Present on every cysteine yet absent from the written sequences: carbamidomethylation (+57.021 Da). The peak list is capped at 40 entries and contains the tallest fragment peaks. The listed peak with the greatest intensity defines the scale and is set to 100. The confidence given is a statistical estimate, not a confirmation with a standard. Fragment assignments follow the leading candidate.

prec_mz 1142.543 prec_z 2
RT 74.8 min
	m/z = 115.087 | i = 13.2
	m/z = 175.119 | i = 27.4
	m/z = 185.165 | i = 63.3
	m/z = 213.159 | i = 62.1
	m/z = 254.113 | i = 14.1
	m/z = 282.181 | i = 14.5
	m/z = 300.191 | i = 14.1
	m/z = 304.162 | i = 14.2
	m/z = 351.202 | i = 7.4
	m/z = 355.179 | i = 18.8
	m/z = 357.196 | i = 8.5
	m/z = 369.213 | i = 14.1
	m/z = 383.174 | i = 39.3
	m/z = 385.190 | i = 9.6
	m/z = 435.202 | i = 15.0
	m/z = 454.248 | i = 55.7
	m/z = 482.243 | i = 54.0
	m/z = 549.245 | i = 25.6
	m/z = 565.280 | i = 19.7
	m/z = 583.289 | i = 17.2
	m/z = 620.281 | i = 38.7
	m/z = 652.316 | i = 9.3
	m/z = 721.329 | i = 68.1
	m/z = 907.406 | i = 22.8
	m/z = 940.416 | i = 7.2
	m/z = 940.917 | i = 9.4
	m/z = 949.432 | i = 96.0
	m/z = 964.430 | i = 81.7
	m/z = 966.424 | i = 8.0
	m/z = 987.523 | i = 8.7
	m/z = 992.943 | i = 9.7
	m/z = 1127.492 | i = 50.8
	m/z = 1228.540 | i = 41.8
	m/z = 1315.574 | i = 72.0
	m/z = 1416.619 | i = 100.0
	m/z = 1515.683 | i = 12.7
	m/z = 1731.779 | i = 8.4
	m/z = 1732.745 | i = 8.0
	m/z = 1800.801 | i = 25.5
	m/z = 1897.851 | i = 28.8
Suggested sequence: unidentified

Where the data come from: The sample was sourced from Homo sapiens. Recorded for this sample: strain: VCaP; material: prostate cancer cell line. The enzyme used for digestion was trypsin. Precursors were fragmented using HCD; instrument: Q Exactive Plus.